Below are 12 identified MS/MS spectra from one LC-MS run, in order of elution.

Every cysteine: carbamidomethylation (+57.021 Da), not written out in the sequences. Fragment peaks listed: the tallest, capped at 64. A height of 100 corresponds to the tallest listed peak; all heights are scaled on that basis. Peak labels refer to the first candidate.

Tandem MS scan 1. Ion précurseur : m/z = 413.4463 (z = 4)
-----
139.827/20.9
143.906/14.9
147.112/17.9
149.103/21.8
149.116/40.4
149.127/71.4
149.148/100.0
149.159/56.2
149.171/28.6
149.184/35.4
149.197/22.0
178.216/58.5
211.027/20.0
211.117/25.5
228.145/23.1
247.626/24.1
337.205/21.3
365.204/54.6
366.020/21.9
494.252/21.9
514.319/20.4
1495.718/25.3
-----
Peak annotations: b3 (365.204) | b2-NH3 (211.117) | b4^2 (247.626) | b2 (228.145) | a3 (337.205) | y1 (147.112)
Candidates, best first:
- ARHEPVNHSDM[Oxidation]VDK, probability 0.90
Source protein: Unconventional myosin-VIIa (MYO7A, Q13402); Residues: 932-945

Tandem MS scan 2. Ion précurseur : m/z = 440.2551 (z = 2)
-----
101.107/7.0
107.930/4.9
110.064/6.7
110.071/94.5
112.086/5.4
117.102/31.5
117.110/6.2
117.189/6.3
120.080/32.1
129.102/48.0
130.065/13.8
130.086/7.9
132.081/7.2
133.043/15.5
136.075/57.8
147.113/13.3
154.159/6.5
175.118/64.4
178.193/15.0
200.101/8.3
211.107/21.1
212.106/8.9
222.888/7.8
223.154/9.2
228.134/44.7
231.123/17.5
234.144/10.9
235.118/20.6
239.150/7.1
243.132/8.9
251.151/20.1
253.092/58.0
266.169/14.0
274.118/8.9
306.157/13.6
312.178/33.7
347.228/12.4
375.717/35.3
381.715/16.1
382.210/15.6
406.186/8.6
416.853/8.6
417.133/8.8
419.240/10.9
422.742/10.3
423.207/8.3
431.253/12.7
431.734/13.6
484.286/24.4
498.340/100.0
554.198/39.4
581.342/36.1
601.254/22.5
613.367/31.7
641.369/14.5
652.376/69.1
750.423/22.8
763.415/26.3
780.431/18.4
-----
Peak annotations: imm(H) (110.071) | y6 (652.376) | y1-H2O (129.102) | b2 (228.134) | y5 (581.342) | y7-NH3 (763.415) | y4 (484.286) | b2-NH3 (211.107) | y7 (780.431) | y7-H2O^2 (381.715) | y7-NH3^2 (382.210) | internal-APH (306.157) | y1 (147.113) | precursor-H2O^2 (431.253) | y3 (347.228) | internal-APHL (419.240) | y2 (234.144) | y1-NH3 (130.086) | imm(K) (101.107)
Candidates, best first:
- VQAPHLSK, probability 0.99
Source protein: Rho GTPase-activating protein 18 (ARHGAP18, Q8N392); Residues: 581-588

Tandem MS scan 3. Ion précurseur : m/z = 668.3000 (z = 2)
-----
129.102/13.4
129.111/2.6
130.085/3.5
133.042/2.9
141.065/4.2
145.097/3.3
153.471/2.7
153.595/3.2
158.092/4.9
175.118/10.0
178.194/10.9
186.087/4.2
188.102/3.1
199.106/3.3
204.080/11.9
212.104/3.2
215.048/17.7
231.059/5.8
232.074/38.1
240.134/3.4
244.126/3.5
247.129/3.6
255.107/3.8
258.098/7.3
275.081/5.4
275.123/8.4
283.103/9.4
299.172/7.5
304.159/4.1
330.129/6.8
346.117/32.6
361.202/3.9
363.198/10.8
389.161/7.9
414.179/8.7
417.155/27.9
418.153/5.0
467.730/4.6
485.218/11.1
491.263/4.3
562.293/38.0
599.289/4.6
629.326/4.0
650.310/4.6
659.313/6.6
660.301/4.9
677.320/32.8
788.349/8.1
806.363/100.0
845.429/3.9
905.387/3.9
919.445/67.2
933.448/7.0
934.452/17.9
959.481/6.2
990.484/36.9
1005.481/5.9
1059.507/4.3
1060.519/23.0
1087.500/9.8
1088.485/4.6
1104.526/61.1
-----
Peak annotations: y7 (806.363) | y8 (919.445) | y10 (1104.526) | b2 (232.074) | y5 (562.293) | y9 (990.484) | y6 (677.320) | b3 (346.117) | b4 (417.155) | a2 (204.080) | y3 (363.198) | y1 (175.118) | y10-NH3 (1087.500) | y7-H2O (788.349) | a4 (389.161) | internal-NAI (299.172) | y6-H2O (659.313) | internal-CN (275.081) | y1-NH3 (158.092) | internal-NA (186.087) | imm(C(cam)) (133.042)
Candidates, best first:
- ACNAIEDAQSTR, probability 0.99
Source protein: Intermembrane lipid transfer protein VPS13C (VPS13C, Q709C8); Residues: 3722-3733

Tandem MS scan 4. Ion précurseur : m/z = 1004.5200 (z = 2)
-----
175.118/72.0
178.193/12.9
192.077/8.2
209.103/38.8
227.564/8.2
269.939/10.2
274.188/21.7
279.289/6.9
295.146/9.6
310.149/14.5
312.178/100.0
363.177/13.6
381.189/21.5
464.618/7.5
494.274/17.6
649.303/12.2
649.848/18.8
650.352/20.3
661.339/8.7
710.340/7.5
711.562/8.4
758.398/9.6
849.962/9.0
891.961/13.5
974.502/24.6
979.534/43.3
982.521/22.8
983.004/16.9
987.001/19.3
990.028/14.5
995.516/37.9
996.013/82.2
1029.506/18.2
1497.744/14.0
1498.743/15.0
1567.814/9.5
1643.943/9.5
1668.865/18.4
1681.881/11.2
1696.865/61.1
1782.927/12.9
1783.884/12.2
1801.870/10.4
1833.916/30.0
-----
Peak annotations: y2 (312.178) | precursor-NH3^2 (996.013) | y1 (175.118) | b15 (1696.865) | y8 (979.534) | b2 (209.103) | precursor-H2O^2 (995.516) | b16 (1833.916) | b4 (381.189) | y10^2 13C (650.352) | y10^2 (649.848) | a15 (1668.865) | b9 (1029.506) | b5 (494.274) | y12-NH3 13C (1498.743) | b3 (310.149) | y12-NH3 (1497.744) | b4-H2O (363.177) | y15-NH3^2 (891.961) | y15-NH3 (1782.927) | y14-NH3 (1681.881) | y2-NH3 (295.146) | b14 (1567.814) | y14^2 (849.962) | b7 (710.340)
Candidates, best first:
- AHTALSEYRPILSQEHR, probability 0.99
Source protein: G-protein coupled receptor 157 (GPR157, Q5UAW9); Residues: 199-215

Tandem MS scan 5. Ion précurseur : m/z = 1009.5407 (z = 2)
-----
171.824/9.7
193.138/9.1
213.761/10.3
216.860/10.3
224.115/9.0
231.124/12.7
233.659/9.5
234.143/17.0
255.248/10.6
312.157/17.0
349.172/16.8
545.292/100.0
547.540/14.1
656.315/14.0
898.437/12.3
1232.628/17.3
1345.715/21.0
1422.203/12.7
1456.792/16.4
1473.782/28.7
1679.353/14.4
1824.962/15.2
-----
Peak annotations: y5 (545.292) | b13 (1473.782) | b12 (1345.715) | b11 (1232.628) | y2 (234.143) | y3 (349.172) | b13-NH3 (1456.792) | y6-NH3 (656.315)
Candidates, best first:
- KHNLGINNNNILQPVDSK, probability 0.90
Source protein: Macoilin (MACO1, Q8N5G2); Residues: 265-282

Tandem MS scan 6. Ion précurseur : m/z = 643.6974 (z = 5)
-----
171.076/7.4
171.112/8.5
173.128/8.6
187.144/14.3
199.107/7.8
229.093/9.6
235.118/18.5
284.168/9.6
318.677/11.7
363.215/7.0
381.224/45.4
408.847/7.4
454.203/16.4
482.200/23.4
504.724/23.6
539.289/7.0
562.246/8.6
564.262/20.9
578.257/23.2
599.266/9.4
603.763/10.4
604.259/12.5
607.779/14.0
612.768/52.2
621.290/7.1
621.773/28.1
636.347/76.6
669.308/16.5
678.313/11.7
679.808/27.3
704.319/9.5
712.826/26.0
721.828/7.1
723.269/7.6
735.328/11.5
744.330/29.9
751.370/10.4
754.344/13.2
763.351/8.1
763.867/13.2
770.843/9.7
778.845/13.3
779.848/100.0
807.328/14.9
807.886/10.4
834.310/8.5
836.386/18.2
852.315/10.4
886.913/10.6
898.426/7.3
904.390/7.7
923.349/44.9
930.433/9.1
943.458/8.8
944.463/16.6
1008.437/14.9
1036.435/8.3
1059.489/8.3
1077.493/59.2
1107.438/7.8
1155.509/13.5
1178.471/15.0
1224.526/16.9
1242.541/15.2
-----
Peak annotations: y15^2 (779.848) | y6 (636.347) | y10 (1077.493) | b11-H2O^2 (612.768) | y3 (381.224) | y14^2 (744.330) | b11^2 (621.773) | y13^2 (679.808) | b13-H2O^2 (712.826) | b9^2 (504.724) | b10^2 (578.257) | internal-HP (235.118) | y16^2 (836.386) | b11-H2O (1224.526) | b12-H2O^2 (669.308) | b11 (1242.541) | b9 (1008.437) | y11^2 (607.779) | b10 (1155.509) | y6^2 (318.677) | b12^2 (678.313) | y14-H2O^2 (735.328) | y17^2 (886.913) | y7 (751.370) | y15-H2O^2 (770.843) | y2 (284.168) | y11-NH3^2 (599.266) | y18^2 (930.433) | a2 (171.112) | y10-H2O (1059.489) | b14-H2O^2 (763.351) | b2 (199.107) | b13^2 (721.828) | y5 (539.289) | y3-H2O (363.215)
Candidates, best first:
- TPSELHNDNFSLSTIAEGSHPNDDPSAPHK, probability 0.99

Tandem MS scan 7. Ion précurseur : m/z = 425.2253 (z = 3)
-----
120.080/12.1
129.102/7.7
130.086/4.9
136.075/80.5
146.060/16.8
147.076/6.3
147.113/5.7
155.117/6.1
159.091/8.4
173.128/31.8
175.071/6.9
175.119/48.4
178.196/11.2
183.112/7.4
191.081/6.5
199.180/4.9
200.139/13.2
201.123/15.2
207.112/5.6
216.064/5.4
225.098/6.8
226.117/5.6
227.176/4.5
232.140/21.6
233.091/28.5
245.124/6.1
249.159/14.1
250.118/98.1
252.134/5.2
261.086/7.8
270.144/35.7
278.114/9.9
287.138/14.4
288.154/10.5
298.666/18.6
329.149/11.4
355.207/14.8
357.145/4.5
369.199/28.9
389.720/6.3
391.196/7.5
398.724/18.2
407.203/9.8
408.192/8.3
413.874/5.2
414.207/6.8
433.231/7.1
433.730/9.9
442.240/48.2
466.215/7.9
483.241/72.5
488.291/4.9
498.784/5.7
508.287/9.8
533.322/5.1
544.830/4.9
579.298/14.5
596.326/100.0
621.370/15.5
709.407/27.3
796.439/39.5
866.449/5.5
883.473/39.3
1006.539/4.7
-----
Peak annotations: y5 (596.326) | a2 (250.118) | imm(Y) (136.075) | y4 (483.241) | y1 (175.119) | y8^2 (442.240) | y7 (796.439) | y8 (883.473) | internal-LSS-H2O (270.144) | internal-LS-CO (173.128) | y3 (369.199) | y6 (709.407) | y2 (232.140) | y5^2 (298.666) | y7^2 (398.724) | internal-LS (201.123) | y6^2 (355.207) | y5-NH3 (579.298) | internal-LSS (288.154) | b2 (278.114) | y8-NH3^2 (433.730) | y4-NH3 (466.215) | b2-NH3 (261.086) | b3 (391.196) | internal-LS-H2O (183.112) | y8-H2O^2 (433.231) | internal-SS (175.071) | internal-SS-CO (147.076) | y7-H2O^2 (389.720) | y9^2 (498.784) | y8-NH3 (866.449) | internal-IL-CO (199.180) | internal-IL (227.176)
Candidates, best first:
- NYLSSILNHGR, probability 0.99
Source protein: Tetratricopeptide repeat protein 7A (TTC7A, Q9ULT0); Residues: 104-114

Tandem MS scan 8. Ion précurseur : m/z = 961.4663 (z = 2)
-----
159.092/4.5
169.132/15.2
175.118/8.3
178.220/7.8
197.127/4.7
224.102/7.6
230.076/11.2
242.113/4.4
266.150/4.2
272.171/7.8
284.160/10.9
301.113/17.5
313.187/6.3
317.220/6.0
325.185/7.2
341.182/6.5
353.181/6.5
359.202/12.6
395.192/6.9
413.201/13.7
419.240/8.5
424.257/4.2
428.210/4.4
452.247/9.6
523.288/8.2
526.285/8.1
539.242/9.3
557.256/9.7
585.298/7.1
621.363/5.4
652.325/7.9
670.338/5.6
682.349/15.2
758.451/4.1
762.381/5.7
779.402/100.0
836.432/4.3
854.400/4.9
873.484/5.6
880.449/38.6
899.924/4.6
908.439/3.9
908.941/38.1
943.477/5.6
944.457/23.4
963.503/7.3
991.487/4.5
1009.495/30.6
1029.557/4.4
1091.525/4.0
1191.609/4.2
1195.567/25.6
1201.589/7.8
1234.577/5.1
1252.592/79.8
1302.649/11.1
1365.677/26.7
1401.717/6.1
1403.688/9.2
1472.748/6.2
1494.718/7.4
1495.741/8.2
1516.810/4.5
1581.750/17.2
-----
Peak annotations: y7 (779.402) | y11 (1252.592) | y8 (880.449) | y9 (1009.495) | y12 (1365.677) | y10 (1195.567) | y14 (1581.750) | y6 (682.349) | internal-PV-CO (169.132) | internal-PVSE (413.201) | y3 (359.202) | internal-SPV (284.160) | b6 (557.256) | b6-H2O (539.242) | y1 (175.118) | internal-PVSEI (526.285) | b7-H2O (652.325) | y2 (272.171) | b3-H2O (224.102) | y13 (1494.718) | y5 (585.298) | b4 (341.182) | a4 (313.187) | y7-NH3 (762.381) | b7 (670.338) | y11-H2O (1234.577) | internal-PV (197.127) | y9-H2O (991.487) | imm(W) (159.092) | b3 (242.113) | b5 (428.210) | internal-SPV-H2O (266.150)
Candidates, best first:
- GSPVSEIGWETPPPESPR, probability 0.99
Source protein: Beta-1-syntrophin (SNTB1, Q13884); Residues: 204-221

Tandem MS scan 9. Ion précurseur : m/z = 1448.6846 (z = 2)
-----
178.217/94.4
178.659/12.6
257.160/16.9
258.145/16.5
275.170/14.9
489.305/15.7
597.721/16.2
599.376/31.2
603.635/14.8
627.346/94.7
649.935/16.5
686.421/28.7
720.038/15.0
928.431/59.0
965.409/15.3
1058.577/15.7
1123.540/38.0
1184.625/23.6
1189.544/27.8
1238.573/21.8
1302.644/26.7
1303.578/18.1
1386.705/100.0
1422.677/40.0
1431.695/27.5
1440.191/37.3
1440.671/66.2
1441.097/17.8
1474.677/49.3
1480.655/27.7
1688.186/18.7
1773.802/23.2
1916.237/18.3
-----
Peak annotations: b5 (627.346) | b8 (928.431) | b13 (1474.677) | y13 (1422.677) | y10 (1123.540) | precursor-NH3^2 (1440.191) | b10 (1189.544) | b11 (1302.644) | b16 (1773.802) | y11 (1238.573) | y2-H2O (257.160) | y2-NH3 (258.145) | y4 (489.305) | y2 (275.170)
Candidates, best first:
- RLLEDGEDFNLGDALDSSNSMQTIQK, probability 0.90
Source protein: Keratin, type I cytoskeletal 18 (KRT18, P05783); Residues: 382-407

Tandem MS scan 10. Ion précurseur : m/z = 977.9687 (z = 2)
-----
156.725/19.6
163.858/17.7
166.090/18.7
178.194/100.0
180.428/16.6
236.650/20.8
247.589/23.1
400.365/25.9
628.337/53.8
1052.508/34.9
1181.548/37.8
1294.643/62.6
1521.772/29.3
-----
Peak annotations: y11 (1294.643) | y6 (628.337) | y10 (1181.548) | y9 (1052.508) | y13 (1521.772)
Candidates, best first:
- SSCVNILENFYPLEGGR, probability 0.90
Source protein: ABC-type oligopeptide transporter ABCB9 (ABCB9, Q9NP78); Residues: 546-562

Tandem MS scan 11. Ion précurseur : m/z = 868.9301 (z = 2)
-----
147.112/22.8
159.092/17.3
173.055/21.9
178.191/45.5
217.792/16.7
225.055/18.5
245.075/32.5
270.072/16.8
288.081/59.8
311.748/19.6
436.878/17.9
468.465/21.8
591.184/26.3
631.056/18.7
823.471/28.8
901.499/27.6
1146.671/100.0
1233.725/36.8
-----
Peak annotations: y10 (1146.671) | b3 (288.081) | internal-DE (245.075) | b6 (591.184) | y1 (147.112) | b2 (173.055) | b3-H2O (270.072)
Candidates, best first:
- DGDESSPILTSFELVK, probability 0.90
Source protein: Phosphatidylinositol 3-kinase catalytic subunit type 3 (PIK3C3, Q8NEB9); Residues: 239-254

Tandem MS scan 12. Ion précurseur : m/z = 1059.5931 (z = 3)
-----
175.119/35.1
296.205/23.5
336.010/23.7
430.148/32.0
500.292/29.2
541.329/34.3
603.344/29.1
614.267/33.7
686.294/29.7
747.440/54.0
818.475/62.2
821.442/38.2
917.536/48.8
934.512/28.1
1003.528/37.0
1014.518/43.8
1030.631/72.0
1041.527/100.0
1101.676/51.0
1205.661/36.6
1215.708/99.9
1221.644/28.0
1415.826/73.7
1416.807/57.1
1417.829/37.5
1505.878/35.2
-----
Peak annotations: y12 (1215.708) | y14 (1415.826) | y10 (1030.631) | y8 (818.475) | y7 (747.440) | y11 (1101.676) | y9 (917.536) | b7 (821.442) | b9-H2O (1003.528) | b11 (1205.661) | y1 (175.119) | b11^2 (603.344) | b8 (934.512)
Candidates, best first:
- TPCHLLVLSLALADSGISLNALVAATSSLLR, probability 0.90
Source protein: RPE-retinal G protein-coupled receptor (RGR, P47804); Residues: 49-79

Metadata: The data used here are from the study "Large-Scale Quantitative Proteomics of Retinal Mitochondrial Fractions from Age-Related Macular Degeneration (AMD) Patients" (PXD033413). Taxon: Homo sapiens. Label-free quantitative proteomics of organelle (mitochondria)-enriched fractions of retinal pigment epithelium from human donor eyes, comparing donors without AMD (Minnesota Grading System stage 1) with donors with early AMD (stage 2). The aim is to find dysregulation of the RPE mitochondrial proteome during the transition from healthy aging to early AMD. Cleavage enzyme: trypsin. Measured on Orbitrap Fusion Lumos.